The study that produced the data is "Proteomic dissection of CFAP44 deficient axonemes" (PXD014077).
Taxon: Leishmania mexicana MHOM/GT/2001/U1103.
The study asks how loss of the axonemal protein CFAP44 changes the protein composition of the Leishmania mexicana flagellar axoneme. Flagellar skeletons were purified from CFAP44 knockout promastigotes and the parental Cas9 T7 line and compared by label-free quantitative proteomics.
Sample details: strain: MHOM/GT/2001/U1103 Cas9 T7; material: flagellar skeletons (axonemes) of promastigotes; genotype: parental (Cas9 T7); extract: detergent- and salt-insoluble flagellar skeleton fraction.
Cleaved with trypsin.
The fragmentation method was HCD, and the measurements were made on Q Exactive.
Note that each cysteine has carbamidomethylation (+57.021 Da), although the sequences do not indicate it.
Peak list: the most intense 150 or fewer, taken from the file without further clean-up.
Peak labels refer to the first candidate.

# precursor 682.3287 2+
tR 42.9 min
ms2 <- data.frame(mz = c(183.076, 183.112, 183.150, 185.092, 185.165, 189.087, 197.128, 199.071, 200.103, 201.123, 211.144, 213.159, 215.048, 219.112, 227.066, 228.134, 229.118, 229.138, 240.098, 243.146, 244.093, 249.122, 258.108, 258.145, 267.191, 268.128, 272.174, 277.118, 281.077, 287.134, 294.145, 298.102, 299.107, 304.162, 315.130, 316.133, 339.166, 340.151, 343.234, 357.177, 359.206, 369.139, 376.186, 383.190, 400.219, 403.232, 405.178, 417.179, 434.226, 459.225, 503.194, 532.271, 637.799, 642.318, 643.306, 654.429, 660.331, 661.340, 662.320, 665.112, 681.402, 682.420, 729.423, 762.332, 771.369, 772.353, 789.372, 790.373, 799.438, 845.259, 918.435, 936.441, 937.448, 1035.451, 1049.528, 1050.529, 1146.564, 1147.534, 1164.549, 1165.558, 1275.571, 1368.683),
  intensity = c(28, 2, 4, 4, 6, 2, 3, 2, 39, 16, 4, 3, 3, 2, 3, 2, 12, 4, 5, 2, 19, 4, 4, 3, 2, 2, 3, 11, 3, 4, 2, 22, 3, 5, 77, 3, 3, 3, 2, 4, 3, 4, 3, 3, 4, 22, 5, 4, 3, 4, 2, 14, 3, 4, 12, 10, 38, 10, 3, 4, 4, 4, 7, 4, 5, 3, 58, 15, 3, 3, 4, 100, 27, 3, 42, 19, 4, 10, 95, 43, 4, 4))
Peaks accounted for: 304.16 = y_2; 403.23 = y_3; 532.27 = y_4; 660.33 = y_5; 789.37 = y_6; 936.44 = y_7; 1049.53 = y_8; 1164.55 = y_9; 200.10 = b_2; 315.13 = b_3; 642.32 = y_5-H2O; 643.31 = y_5-NH3; 771.37 = y_6-H2O; 772.35 = y_6-NH3; 918.44 = y_7-H2O; 1147.53 = y_9-NH3; 1275.57 = y_10-NH3; 637.80 = y_10-H2O^2+; 183.08 = b_2-NH3; 298.10 = b_3-NH3; 287.13 = a_3; 201.12 = internal-DL-CO; 229.12 = internal-DL; 240.10 = internal-EQ-H2O; 244.09 = internal-QD; 249.12 = internal-FE-CO; 258.11 = internal-EQ; 277.12 = internal-FE; 357.18 = internal-QDL; 376.19 = internal-DLF; 405.18 = internal-FEQ; 299.11 = b_3-NH3 M+1; 316.13 = b_3 M+1; 661.34 = y_5 M+1; 790.37 = y_6 M+1; 937.45 = y_7 M+1; 1050.53 = y_8 M+1; 1165.56 = y_9 M+1
Proposed peptide: AQDLFEQEVER
Probability correct: 99%
Other possibilities: none in contention
Modified residues: none
Theoretical neutral mass: 1362.6416 Da
Mass error: +0.9 ppm
Explained intensity: 84%
Bond coverage: 8 of 10
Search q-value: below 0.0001
Stretches of unproven order: A1-Q2, E10-R11